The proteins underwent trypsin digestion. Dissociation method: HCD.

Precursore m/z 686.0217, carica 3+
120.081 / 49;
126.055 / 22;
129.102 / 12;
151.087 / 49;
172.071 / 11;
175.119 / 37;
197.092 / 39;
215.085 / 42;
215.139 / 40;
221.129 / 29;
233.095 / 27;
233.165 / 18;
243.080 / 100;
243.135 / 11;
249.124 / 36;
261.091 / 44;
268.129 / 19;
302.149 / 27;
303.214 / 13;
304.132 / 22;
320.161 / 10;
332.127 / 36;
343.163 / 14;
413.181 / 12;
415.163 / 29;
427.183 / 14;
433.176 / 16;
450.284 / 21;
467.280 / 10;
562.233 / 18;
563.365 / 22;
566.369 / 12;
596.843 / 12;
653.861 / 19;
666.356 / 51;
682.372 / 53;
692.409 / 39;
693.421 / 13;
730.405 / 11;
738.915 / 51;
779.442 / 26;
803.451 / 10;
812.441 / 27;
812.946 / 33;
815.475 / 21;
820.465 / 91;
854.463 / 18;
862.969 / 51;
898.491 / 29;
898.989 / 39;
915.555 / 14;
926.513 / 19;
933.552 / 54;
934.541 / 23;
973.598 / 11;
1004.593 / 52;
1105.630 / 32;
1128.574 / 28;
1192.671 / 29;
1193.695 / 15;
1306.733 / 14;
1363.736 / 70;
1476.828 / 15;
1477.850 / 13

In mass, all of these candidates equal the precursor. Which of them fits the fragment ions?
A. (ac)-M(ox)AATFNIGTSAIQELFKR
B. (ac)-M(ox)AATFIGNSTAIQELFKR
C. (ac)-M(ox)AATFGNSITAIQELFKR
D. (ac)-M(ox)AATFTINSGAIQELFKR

B; (ac)-M(ox)AATFIGNSTAIQELFKR.

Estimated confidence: secure
Assignments: imm. F at 120.081 | internal GN at 172.071 | y1 at 175.119 | b2-CH4SO at 197.092 | internal EL-CO at 215.139 | internal TF-CO at 221.129 | a2 at 233.095 | b2-H2O at 243.080 | internal EL at 243.135 | internal TF at 249.124 | b2 at 261.091 | b3-CH4SO at 268.129 | internal ATF-H2O at 302.149 | y2 at 303.214 | a3 at 304.132 | internal ATF at 320.161 | b3 at 332.127 | b4-H2O at 415.163 | b4 at 433.176 | y3 at 450.284 | y7++ at 467.280 | b5-H2O at 562.233 | y4 at 563.365 | y10++ at 596.843 | y11++ at 653.861 | y12++ at 682.372 | y5 at 692.409 | y13-NH3++ at 730.405 | y13++ at 738.915 | y6-NH3 at 803.451 | y14++ at 812.441 | y14++ isotope at 812.946 | y6 at 820.465 | y15-NH3++ at 854.463 | y15++ at 862.969 | y16++ at 898.491 | y16++ isotope at 898.989 | y7 at 933.552 | y8 at 1004.593 | y9 at 1105.630 | y10 at 1192.671 | y12 at 1363.736 | y13 at 1476.828